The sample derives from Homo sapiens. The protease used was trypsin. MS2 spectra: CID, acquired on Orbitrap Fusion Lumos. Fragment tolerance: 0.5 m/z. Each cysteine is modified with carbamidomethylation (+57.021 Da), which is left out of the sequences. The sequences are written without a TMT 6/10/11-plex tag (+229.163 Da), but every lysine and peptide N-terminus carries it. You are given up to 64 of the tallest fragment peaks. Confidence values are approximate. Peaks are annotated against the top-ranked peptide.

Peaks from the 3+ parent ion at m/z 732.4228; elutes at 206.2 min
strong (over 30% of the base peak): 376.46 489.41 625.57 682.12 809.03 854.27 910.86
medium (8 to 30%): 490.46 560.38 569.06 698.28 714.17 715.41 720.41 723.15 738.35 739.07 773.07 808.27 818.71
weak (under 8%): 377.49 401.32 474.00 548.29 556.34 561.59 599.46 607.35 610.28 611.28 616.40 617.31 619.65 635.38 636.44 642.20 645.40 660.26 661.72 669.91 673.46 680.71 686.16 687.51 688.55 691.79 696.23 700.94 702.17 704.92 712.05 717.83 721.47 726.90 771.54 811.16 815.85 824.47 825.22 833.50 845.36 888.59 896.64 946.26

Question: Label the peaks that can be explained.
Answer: 376.46: y1; 489.41: y2; 560.38: y3; 720.41: y4; 833.50: y5; 569.06: b8++; 625.57: b9++; 682.12: b10++; 738.35: b11++; 818.71: b12++; 854.27: b13++; 910.86: b14++; 377.49: y1 iso1; 490.46: y2 iso1; 721.47: y4 iso1

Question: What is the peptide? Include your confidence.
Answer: ETVGEPFFLLLCAIK (secure)